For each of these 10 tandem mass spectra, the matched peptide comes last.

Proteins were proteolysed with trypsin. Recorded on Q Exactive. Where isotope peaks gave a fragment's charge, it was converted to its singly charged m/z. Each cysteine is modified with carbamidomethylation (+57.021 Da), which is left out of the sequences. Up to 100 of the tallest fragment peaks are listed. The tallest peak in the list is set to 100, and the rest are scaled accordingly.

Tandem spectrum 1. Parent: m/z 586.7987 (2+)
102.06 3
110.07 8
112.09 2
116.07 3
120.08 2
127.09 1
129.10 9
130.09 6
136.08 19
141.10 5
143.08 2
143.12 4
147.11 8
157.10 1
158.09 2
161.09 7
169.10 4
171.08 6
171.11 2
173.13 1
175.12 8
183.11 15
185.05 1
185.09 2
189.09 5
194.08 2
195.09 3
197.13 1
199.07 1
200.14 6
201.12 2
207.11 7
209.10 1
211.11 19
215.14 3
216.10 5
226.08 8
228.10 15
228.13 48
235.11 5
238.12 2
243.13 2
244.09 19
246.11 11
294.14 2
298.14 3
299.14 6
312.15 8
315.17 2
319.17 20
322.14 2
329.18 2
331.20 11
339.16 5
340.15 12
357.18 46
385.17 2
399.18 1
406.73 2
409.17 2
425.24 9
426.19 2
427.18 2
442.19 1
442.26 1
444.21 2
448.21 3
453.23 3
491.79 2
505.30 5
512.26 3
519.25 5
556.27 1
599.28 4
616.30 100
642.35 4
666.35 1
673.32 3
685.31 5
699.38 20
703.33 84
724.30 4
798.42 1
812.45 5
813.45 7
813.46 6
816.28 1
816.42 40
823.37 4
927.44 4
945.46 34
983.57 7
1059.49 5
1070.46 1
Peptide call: LNELSPAEGSR
Chance of being right: 0.99
Not ruled out: nothing close
Share of listed intensity explained: 67% | Backbone bonds with an ion: 9 of 10
Peak annotations: {"y1": 175.12, "y3": 319.17, "y4": 448.21, "y5": 519.25, "y6": 616.30, "y7": 703.33, "y8": 816.42, "y9": 945.46, "y10": 1059.49, "b2": 228.13, "b3": 357.18, "y1-NH3": 158.09, "y6-NH3": 599.28, "y9-H2O": 927.44, "b2-NH3": 211.11, "b3-H2O": 339.16, "b3-NH3": 340.15, "b4-NH3": 453.23, "a2": 200.14, "a3": 329.18, "int. PA-CO": 141.10, "int. SP-CO": 157.10, "int. PA": 169.10, "int. LS-CO": 173.13, "int. LS-H2O": 183.11, "int. SP": 185.09, "int. LS": 201.12, "int. EL-CO": 215.14, "int. NE-CO": 216.10, "int. NE-H2O": 226.08, "int. EL": 243.13, "int. NE": 244.09, "int. PAE": 298.14, "int. SPAE": 385.17, "int. PAEGS": 442.19, "int. NELS": 444.21, "imm E": 102.06, "imm R-NH3": 112.09}

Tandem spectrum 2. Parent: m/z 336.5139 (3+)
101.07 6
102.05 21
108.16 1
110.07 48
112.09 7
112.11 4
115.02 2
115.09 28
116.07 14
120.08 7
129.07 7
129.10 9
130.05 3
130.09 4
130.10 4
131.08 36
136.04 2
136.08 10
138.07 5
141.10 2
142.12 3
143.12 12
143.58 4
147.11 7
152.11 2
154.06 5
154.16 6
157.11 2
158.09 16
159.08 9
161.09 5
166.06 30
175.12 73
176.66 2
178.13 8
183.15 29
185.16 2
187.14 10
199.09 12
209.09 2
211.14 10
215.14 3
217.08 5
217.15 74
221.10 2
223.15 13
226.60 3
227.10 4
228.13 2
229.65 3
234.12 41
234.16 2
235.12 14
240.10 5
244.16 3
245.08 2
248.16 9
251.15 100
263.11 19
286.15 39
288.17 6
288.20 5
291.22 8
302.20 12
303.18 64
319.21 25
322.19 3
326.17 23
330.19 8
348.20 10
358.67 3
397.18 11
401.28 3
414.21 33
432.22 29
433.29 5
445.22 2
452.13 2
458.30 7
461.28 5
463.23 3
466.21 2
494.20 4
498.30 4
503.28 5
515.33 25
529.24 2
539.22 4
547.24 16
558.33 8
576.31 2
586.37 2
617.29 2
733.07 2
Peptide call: LHPLDEQR
Chance of being right: 0.99
Not ruled out: nothing close
Share of listed intensity explained: 46% | Backbone bonds with an ion: 6 of 7
Peak annotations: {"y1": 175.12, "y2": 303.18, "y3": 432.22, "y4": 547.24, "b2": 251.15, "b3": 348.20, "b4": 461.28, "b5": 576.31, "y1-H2O": 157.11, "y1-NH3": 158.09, "y2-NH3": 286.15, "y2-NH3++": 143.58, "y3-H2O": 414.21, "y4-H2O": 529.24, "b3-H2O": 330.19, "a2": 223.15, "a4": 433.29, "int. PLD": 326.17, "int. HPLD": 463.23, "imm Q": 101.07, "imm E": 102.05, "imm H": 110.07, "imm R-NH3": 112.09}

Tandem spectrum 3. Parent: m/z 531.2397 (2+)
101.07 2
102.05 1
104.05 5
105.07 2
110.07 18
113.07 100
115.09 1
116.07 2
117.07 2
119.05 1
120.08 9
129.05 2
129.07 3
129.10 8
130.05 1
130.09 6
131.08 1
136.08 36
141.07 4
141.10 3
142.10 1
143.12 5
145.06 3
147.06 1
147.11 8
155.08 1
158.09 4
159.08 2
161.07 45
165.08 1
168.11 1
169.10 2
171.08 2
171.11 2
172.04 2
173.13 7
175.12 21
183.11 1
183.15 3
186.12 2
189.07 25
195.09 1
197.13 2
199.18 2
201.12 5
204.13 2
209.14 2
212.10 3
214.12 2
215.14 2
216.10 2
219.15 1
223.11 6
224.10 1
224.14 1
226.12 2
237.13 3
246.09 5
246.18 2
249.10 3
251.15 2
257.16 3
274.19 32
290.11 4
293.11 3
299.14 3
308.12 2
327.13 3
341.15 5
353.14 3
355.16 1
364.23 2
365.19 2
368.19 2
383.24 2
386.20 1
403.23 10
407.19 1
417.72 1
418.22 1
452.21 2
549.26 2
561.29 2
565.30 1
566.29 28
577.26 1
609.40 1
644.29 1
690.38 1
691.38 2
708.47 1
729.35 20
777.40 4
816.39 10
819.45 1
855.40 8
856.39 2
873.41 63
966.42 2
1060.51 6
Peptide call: GMGSYYEVR
Chance of being right: 0.99
Not ruled out: nothing close
Share of listed intensity explained: 52% | Backbone bonds with an ion: 7 of 8
Peak annotations: {"y1": 175.12, "y2": 274.19, "y3": 403.23, "y4": 566.29, "y5": 729.35, "y6": 816.39, "y7": 873.41, "b2": 189.07, "b3": 246.09, "y1-NH3": 158.09, "y2-NH3": 257.16, "y3-NH3": 386.20, "y4-NH3": 549.26, "y7-H2O": 855.40, "y7-NH3": 856.39, "a2": 161.07, "int. GS-CO": 117.07, "int. GS": 145.06, "int. GSY-H2O": 290.11, "int. YE": 293.11, "int. GSY": 308.12, "imm E": 102.05, "imm M": 104.05, "imm Y": 136.08}

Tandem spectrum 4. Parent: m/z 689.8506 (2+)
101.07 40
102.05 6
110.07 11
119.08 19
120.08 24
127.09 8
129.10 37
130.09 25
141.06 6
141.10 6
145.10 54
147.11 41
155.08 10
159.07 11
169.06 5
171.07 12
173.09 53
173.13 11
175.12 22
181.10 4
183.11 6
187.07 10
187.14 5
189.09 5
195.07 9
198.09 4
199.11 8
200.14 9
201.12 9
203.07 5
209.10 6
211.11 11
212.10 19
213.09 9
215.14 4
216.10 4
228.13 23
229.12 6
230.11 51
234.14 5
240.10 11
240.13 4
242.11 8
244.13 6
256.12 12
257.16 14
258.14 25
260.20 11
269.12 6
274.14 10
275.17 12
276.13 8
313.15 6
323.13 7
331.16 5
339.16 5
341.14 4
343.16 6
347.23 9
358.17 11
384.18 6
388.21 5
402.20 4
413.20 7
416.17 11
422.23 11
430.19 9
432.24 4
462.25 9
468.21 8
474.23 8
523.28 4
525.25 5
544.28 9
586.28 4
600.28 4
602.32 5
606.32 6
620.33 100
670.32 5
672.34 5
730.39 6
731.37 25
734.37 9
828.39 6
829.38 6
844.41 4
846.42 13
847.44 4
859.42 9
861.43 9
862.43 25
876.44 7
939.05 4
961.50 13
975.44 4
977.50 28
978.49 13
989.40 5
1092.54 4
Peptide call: TATQTQQPTFQK
Chance of being right: 0.99
Not ruled out: nothing close
Share of listed intensity explained: 49% | Backbone bonds with an ion: 9 of 11
Peak annotations: {"y1": 147.11, "y2": 275.17, "y3": 422.23, "y4": 523.28, "y5": 620.33, "y7": 876.44, "y8": 977.50, "b2": 173.09, "b3": 274.14, "b4": 402.20, "y1-H2O": 129.10, "y1-NH3": 130.09, "y2-H2O": 257.16, "y2-NH3": 258.14, "y6-H2O": 730.39, "y6-NH3": 731.37, "y7-NH3": 859.42, "y9-H2O++": 544.28, "b2-H2O": 155.08, "b3-H2O": 256.12, "b4-H2O": 384.18, "a2": 145.10, "int. TQT-H2O": 313.15, "int. TQT": 331.16, "int. QTQ": 358.17, "int. QPTF": 474.23, "imm Q": 101.07, "imm F": 120.08}

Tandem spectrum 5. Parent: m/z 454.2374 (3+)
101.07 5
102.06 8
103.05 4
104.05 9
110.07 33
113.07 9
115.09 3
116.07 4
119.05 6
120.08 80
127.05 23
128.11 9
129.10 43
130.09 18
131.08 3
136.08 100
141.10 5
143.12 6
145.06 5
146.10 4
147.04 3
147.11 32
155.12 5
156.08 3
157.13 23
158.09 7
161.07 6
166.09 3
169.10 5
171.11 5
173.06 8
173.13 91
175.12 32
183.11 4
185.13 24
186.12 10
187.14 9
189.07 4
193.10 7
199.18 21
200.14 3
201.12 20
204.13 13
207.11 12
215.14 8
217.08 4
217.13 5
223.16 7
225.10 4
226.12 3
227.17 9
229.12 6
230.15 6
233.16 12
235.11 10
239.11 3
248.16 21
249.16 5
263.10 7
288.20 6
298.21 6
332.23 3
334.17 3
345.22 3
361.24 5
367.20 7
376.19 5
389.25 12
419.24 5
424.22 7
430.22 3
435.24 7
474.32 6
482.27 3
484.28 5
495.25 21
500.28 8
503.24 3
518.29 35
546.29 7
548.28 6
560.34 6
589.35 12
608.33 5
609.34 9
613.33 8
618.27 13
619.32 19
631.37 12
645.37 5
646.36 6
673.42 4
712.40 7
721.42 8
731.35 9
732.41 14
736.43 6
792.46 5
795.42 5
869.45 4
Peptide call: SIIGMM[+15.9949]VESHLK
Chance of being right: 0.90
Not ruled out: SIIGM[+15.9949]MVESHLK (0.10)
Share of listed intensity explained: 24% | Backbone bonds with an ion: 6 of 11
Peak annotations (top candidate): {"y1": 147.11, "y4": 484.28, "y5": 613.33, "y6": 712.40, "y7++": 430.22, "b2": 201.12, "y1-H2O": 129.10, "y1-NH3": 130.09, "b2-H2O": 183.11, "a2": 173.13, "imm E": 102.06, "imm M": 104.05, "imm H": 110.07}

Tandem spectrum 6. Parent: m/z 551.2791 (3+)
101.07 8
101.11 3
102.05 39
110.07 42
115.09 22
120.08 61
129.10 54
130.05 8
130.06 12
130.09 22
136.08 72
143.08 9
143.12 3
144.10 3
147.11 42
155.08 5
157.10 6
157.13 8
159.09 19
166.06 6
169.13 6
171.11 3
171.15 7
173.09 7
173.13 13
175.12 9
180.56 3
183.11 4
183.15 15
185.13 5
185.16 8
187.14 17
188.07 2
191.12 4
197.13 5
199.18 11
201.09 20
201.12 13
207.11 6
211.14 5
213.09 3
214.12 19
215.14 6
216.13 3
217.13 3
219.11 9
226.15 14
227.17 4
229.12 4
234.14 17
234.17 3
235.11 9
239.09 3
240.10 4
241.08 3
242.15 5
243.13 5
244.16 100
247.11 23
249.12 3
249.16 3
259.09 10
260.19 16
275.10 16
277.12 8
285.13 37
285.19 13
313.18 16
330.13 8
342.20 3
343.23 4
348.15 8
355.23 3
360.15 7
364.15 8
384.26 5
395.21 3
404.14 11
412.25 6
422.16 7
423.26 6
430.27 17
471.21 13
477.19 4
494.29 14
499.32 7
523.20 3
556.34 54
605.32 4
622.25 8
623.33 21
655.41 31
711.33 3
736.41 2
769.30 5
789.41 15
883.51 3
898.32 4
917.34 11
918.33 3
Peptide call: EYEFAEEVVGGVVPK
Chance of being right: 0.99
Not ruled out: nothing close
Share of listed intensity explained: 48% | Backbone bonds with an ion: 8 of 14
Peak annotations: {"y1": 147.11, "y2": 244.16, "y3": 343.23, "y5": 499.32, "y6": 556.34, "y7": 655.41, "y9": 883.51, "b3": 422.16, "b6": 769.30, "y1-H2O": 129.10, "y1-NH3": 130.09, "y2-H2O": 226.15, "b2-H2O": 275.10, "b3-H2O": 404.14, "b5-H2O": 622.25, "a1": 102.05, "int. VGG": 214.12, "int. VVGG": 313.18, "int. AEE": 330.13, "int. EFA": 348.15, "int. EFAE": 477.19, "imm K": 101.11, "imm F": 120.08, "imm Y": 136.08}

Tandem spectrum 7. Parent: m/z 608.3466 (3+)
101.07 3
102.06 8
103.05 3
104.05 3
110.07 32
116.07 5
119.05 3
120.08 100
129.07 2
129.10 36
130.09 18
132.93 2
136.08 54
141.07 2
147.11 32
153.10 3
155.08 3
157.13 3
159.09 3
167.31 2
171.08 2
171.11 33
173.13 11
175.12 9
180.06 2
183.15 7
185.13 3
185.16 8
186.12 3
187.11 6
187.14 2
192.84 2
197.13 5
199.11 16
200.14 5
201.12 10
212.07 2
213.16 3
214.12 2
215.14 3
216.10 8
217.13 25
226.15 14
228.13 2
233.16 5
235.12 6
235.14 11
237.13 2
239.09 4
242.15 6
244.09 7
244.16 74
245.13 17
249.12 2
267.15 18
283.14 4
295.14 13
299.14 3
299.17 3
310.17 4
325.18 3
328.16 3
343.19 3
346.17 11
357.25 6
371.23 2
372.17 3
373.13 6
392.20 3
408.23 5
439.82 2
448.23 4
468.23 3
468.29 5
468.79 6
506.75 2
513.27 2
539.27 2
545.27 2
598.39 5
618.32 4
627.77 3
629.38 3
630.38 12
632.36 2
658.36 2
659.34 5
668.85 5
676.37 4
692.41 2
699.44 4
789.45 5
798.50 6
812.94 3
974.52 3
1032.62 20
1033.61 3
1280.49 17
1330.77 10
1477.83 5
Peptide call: TPFFLANPHVQTILPK
Chance of being right: 0.98
Not ruled out: nothing close
Share of listed intensity explained: 62% | Backbone bonds with an ion: 10 of 15
Peak annotations: {"y1": 147.11, "y2": 244.16, "y3": 357.25, "y6": 699.44, "y7": 798.50, "y8++": 468.29, "y9": 1032.62, "y12": 1330.77, "b2": 199.11, "b3": 346.17, "y1-H2O": 129.10, "y1-NH3": 130.09, "y2-H2O": 226.15, "b3-H2O": 328.16, "a2": 171.11, "int. LA-CO": 157.13, "int. LA": 185.13, "int. TI-CO": 187.14, "int. TI-H2O": 197.13, "int. VQ-CO": 200.14, "int. TI": 215.14, "int. PF-CO": 217.13, "int. VQ": 228.13, "int. PH": 235.12, "int. HV": 237.13, "int. PF": 245.13, "int. FF-CO": 267.15, "int. FF": 295.14, "int. LAN": 299.17, "int. PFF": 392.20, "int. FFL": 408.23, "int. NPHV": 448.23, "imm Q": 101.07, "imm H": 110.07, "imm F": 120.08, "y8++ M+1": 468.79}

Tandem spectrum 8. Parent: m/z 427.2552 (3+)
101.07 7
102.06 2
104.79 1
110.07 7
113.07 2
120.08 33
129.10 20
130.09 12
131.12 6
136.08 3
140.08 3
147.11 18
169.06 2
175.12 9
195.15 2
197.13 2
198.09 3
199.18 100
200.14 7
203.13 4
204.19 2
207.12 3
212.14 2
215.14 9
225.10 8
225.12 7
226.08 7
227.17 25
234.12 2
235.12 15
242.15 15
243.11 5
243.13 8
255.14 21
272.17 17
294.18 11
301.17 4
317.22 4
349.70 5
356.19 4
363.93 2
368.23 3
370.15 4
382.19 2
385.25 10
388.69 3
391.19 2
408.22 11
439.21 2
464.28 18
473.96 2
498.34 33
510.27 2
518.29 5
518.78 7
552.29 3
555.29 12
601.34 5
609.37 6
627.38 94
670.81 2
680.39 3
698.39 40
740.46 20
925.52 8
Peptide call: ILQNLPHFGIK
Chance of being right: 0.99
Not ruled out: nothing close
Share of listed intensity explained: 51% | Backbone bonds with an ion: 7 of 10
Peak annotations: {"y1": 147.11, "y3": 317.22, "y4": 464.28, "y5": 601.34, "y5++": 301.17, "y6": 698.39, "y6++": 349.70, "y8": 925.52, "b2": 227.17, "y1-H2O": 129.10, "y1-NH3": 130.09, "y9-NH3++": 518.78, "a2": 199.18, "int. PH-CO": 207.12, "int. PH": 235.12, "int. LQ": 242.15, "int. QN": 243.11, "int. LQN": 356.19, "int. PHF": 382.19, "int. PHFG": 439.21, "int. PHFGI": 552.29, "imm Q": 101.07, "imm H": 110.07, "imm F": 120.08}

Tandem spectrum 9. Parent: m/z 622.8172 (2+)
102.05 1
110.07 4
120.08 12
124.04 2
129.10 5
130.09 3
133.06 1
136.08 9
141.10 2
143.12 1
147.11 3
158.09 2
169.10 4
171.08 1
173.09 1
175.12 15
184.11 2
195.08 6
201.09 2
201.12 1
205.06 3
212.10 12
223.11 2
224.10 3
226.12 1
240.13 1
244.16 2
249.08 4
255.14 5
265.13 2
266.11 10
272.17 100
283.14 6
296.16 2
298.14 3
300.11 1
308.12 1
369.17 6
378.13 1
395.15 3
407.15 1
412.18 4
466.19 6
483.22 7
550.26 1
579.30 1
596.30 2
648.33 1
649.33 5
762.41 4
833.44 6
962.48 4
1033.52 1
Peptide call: NPAEAIVYDPR
Chance of being right: 0.99
Not ruled out: nothing close
Share of listed intensity explained: 79% | Backbone bonds with an ion: 8 of 10
Peak annotations: {"y1": 175.12, "y2": 272.17, "y4": 550.26, "y5": 649.33, "y6": 762.41, "y7": 833.44, "y8": 962.48, "y9": 1033.52, "b2": 212.10, "b3": 283.14, "b4": 412.18, "b5": 483.22, "b6": 596.30, "y1-NH3": 158.09, "b2-NH3": 195.08, "b3-H2O": 265.13, "b3-NH3": 266.11, "b4-NH3": 395.15, "b5-NH3": 466.19, "a2": 184.11, "a3": 255.14, "int. PA-CO": 141.10, "int. PA": 169.10, "int. AE-CO": 173.09, "int. AE": 201.09, "int. PAE": 298.14, "int. PAEA": 369.17, "imm E": 102.05, "imm Y": 136.08}

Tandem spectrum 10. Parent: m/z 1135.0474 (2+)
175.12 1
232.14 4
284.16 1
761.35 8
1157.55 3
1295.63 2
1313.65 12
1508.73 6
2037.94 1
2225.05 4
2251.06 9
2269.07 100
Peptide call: ISTVGYGYDRPIADNNTAEGR
Chance of being right: 0.90
Not ruled out: nothing close
Share of listed intensity explained: 91% | Backbone bonds with an ion: 5 of 20
Peak annotations: {"y1": 175.12, "y2": 232.14, "y7": 761.35, "y11": 1157.55, "y12": 1313.65, "b14": 1508.73, "b19": 2037.94, "y12-H2O": 1295.63, "b3-H2O": 284.16, "parent": 2269.07}